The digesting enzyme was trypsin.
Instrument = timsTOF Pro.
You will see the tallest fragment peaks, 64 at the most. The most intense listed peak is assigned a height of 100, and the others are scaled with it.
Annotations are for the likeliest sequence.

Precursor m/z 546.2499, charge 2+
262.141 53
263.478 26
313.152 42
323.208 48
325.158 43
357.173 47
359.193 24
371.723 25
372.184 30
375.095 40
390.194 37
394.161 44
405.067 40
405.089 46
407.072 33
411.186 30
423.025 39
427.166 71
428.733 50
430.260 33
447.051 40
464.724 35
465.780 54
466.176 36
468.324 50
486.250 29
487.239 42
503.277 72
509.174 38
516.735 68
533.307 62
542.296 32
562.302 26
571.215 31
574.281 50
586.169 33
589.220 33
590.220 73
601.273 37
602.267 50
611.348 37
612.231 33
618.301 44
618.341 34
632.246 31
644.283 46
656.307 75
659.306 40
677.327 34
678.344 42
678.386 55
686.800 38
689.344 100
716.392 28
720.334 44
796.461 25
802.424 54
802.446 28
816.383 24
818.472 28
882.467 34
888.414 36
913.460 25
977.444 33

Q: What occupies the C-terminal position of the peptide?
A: Lysine, written K.

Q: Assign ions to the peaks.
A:
262.14 y2
390.19 y3
503.28 y4
618.30 y5
689.34 y6
802.42 y7
589.22 b5
372.18 y3-H2O
486.25 y4-NH3
601.27 y5-NH3
913.46 y8-H2O
571.22 b5-H2O
357.17 internal DLQ

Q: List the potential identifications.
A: C(+57.02)ELADLQDK, 0.99